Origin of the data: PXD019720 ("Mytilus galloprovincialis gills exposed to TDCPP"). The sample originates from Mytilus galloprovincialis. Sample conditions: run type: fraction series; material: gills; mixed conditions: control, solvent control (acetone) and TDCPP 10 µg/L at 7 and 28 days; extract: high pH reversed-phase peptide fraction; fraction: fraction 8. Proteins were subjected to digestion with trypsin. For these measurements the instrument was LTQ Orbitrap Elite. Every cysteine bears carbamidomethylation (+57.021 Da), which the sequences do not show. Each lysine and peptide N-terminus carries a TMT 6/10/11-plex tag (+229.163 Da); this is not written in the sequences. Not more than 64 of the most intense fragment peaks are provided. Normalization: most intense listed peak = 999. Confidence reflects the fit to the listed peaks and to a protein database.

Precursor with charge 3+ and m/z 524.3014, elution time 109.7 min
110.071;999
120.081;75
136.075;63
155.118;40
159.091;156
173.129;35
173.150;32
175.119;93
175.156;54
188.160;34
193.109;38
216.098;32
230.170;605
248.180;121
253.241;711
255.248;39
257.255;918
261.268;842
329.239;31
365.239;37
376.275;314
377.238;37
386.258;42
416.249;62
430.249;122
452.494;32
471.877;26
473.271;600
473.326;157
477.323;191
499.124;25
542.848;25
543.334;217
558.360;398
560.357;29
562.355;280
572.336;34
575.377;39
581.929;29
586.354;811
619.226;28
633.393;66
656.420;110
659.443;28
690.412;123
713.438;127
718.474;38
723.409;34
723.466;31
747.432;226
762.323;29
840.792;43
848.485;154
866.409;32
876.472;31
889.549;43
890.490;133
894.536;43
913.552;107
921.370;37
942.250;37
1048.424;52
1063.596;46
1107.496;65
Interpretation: WGIHTGGAWK
Reliability: confident, 99%
Mods: only the fixed ones | Monoisotopic mass: 1569.8822 Da | Bonds covered: 9 of 9 | Protein match: B9 domain-containing protein 2 (MGAL_10B045109, A0A8B6H6W5) | Location: 25-34 | Taxon: Mytilus galloprovincialis | Stretches of unproven order: none
Fragment assignments: 110.071 imm(H), 159.091 imm(W), 216.098 internal TGG, 230.170 tag ion, 376.275 y1, 416.249 b1, 473.271 b2, 558.360 a3, 562.355 y2, 586.354 b3, 633.393 y3, 690.412 y4, 723.409 b4, 747.432 y5, 848.485 y6